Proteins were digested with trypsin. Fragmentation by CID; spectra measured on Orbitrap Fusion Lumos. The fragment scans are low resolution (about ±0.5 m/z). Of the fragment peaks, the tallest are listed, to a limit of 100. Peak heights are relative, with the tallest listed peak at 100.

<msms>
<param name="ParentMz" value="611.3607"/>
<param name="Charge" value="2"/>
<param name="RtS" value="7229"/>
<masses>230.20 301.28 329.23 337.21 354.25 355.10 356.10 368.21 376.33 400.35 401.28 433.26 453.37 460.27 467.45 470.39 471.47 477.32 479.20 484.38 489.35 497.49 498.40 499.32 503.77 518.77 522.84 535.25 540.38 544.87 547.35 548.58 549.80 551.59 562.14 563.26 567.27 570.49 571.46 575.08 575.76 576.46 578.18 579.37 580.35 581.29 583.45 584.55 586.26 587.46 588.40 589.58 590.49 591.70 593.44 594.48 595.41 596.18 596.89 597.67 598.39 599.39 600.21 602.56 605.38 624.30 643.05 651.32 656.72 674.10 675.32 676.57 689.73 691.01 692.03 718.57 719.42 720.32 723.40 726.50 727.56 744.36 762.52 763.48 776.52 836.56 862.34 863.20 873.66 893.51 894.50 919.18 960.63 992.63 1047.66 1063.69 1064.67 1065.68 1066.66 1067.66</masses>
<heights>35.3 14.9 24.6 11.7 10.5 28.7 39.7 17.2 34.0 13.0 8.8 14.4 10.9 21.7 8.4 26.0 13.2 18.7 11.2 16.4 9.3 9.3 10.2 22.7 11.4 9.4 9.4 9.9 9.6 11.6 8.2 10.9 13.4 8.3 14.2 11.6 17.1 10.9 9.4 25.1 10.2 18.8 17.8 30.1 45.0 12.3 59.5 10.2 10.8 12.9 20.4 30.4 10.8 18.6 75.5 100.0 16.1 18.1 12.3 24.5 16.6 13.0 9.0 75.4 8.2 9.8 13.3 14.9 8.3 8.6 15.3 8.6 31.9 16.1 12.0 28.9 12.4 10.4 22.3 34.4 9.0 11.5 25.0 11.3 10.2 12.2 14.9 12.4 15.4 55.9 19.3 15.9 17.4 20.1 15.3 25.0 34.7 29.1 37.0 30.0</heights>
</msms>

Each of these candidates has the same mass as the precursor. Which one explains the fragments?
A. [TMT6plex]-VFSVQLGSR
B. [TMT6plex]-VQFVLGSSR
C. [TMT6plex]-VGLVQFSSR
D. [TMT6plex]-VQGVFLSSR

Answer: C

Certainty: 99%
Peaks accounted for:
301.28	a1
329.23	b1
368.21	b2-H2O
499.32	b3
580.35	b4-H2O
581.29	b4-H2O isotope
598.39	b4
602.56	prec-H2O++
624.30	y5
723.40	y6
726.50	b5
727.56	b5 isotope
836.56	y7
873.66	b6
893.51	y8
894.50	y8 isotope
960.63	b7
1047.66	b8